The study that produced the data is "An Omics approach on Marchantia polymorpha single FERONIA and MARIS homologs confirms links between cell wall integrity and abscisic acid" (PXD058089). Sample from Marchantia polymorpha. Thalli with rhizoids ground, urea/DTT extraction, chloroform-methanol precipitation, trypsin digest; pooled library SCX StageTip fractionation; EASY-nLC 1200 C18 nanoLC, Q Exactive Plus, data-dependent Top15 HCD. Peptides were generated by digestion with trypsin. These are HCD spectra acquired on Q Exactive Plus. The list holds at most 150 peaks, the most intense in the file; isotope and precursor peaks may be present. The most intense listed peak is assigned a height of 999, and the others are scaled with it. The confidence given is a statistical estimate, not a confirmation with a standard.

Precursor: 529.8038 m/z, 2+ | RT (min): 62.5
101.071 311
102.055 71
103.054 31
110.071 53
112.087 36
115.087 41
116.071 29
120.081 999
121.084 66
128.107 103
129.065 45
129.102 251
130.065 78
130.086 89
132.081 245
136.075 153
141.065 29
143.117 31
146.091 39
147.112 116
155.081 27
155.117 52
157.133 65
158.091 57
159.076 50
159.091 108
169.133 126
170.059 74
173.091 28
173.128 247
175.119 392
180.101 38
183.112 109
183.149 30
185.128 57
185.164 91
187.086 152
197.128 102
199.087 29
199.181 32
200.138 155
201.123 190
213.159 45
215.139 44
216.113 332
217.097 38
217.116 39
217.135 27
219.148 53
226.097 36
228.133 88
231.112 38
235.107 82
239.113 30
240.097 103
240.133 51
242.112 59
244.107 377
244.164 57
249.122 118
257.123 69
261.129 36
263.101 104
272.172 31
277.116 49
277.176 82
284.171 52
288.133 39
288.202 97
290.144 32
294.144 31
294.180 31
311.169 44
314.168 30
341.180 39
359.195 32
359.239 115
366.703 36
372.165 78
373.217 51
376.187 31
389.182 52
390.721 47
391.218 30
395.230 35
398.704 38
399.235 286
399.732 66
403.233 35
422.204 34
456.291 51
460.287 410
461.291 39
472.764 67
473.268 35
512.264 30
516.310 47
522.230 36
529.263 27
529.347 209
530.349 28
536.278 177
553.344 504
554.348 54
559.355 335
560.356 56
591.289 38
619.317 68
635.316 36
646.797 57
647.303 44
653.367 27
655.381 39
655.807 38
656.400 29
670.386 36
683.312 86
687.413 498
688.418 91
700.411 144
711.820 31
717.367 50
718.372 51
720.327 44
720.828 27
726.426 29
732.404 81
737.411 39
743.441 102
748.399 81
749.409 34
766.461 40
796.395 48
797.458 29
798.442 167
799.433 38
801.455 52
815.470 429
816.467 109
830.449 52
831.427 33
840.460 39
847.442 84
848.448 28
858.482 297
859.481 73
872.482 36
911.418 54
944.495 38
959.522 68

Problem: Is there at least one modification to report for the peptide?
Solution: Modifications to report: none.

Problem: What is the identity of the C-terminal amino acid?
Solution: R (arginine).

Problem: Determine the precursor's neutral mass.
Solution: Neutral mass = 2 × (m/z − 1.00728) = 1057.593 Da.

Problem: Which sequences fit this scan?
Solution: VTGTFPPLAR
Certainty: 99%
Also possible: -

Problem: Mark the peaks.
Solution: 120.081 is F immonium, 553.344 is y5, 175.119 is y1, 858.482 is y8, 173.128 is a2, 201.123 is b2, 700.411 is y6, 359.239 is y3, 183.112 is b2-H2O, 277.176 is y5(2+), 859.481 is y8 13C, 959.522 is y9, 121.084 is F immonium 13C, 158.091 is y1-NH3, 554.348 is y5 13C, 801.455 is y7, 456.291 is y4, 240.133 is b3-H2O, 341.180 is b4-H2O, 112.087 is R-NH3 immonium, 359.195 is b4
Probable co-eluting peptide: GWQQVTALR, 2+, precursor 529.79. Ions: 244.107 is b2, 288.202 is y2, 372.165 is b3, 460.287 is y4, 559.355 is y5, 687.413 is y6, 815.470 is y7